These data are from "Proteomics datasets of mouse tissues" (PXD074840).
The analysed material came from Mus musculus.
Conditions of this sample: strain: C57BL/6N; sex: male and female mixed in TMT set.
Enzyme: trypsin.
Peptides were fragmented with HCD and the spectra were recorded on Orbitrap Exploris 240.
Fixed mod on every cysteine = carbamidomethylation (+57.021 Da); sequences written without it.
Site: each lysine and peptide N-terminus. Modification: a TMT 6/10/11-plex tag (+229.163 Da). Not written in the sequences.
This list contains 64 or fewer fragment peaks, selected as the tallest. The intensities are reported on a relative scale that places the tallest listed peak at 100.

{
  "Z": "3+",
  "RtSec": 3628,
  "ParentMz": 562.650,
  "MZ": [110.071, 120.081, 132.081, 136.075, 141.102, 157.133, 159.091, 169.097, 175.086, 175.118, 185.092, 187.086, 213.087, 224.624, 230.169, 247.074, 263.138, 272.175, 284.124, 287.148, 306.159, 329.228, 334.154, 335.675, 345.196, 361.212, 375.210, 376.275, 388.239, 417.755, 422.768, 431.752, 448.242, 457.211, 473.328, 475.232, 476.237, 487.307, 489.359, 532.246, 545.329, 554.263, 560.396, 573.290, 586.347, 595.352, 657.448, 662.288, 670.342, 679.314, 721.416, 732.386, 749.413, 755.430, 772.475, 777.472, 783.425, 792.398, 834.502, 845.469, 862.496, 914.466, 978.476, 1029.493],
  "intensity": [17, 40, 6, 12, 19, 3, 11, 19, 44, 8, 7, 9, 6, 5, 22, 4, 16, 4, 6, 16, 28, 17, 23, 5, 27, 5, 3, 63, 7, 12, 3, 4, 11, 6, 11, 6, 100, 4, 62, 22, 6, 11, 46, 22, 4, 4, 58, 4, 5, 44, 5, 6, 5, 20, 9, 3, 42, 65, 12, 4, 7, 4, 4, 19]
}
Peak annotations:
ion	m/z
PA-CO internal	141.102
PA internal	169.097
DP-CO internal	185.092
DP internal	213.087
whole tag	230.169
MD internal	247.074
DPA internal	284.124
y4(2+)	329.228
b1	345.196
y1	376.275
a2	448.242
PLMD internal	457.211
b2	476.237
y2	489.359
PPLMD internal	554.263
y3	560.396
b3	573.290
y4	657.448
b4	670.342
a5	755.430
y5	772.475
b5	783.425
b6	914.466
b7	1029.493
Rank 1: DMPPLMDPALK
Estimated confidence: 99%
Runners-up: none
Formula: C70[13C]8H130N14[15N]2O20S2 | Cleavages seen: 10 of 10 | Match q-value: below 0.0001 | Species: Mus musculus | Order taken from the database: none